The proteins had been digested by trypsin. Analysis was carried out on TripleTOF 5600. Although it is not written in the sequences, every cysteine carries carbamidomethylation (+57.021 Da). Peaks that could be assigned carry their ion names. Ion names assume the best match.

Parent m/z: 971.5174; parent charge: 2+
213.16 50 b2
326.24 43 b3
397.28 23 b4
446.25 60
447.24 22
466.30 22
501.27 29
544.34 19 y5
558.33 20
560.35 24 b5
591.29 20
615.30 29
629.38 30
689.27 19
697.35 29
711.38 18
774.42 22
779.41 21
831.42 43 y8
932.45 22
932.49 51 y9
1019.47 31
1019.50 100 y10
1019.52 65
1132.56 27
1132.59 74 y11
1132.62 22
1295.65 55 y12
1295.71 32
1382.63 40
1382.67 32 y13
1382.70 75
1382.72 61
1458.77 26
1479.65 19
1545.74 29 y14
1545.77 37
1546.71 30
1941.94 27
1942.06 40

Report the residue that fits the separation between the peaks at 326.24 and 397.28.
For a gap of 71.04, the match is alanine (A), with residue mass 71.04.

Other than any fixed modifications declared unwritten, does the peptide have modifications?
No reportable modification.

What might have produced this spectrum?
VLLAYSYISTGDDNVAIK
Certainty: 0.99